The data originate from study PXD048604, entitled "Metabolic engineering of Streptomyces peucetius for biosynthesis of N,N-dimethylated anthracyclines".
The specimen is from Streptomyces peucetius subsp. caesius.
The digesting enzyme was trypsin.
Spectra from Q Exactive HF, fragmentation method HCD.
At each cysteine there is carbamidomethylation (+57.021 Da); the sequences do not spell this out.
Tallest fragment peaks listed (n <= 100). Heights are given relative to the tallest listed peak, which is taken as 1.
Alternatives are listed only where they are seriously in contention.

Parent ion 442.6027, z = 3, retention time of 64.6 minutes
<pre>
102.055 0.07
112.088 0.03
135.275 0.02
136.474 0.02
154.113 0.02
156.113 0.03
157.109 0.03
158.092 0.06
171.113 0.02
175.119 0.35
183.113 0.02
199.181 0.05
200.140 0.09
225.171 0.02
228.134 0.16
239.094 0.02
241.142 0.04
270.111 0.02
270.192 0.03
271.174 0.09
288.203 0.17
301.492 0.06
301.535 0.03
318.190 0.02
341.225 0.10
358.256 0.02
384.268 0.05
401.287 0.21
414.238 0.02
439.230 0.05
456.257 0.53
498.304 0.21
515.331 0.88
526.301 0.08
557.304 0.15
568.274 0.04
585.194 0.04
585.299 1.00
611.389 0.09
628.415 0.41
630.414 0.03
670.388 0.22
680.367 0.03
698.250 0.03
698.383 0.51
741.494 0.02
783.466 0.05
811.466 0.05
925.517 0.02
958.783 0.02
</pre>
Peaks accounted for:
175.119	y1
288.203	y2
401.287	y3
515.331	y4
628.415	y5
741.494	y6
270.192	b2
456.257	b4
585.299	b5
698.383	b6
811.466	b7
925.517	b8
157.109	y1-H2O
158.092	y1-NH3
271.174	y2-NH3
498.304	y4-NH3
611.389	y5-NH3
439.230	b4-NH3
568.274	b5-NH3
680.367	b6-H2O
557.304	a5
670.388	a6
200.140	internal LN-CO
228.134	internal LN
102.055	imm. E
112.088	imm. R-NH3
Match: RLADELLNLLR
Probability: 99%
Modified residues: none | Calculated mass: 1324.7827 Da | Mass error: +2.7 ppm | Matched intensity: 87% | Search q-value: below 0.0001 | Observed mass: 1324.786 Da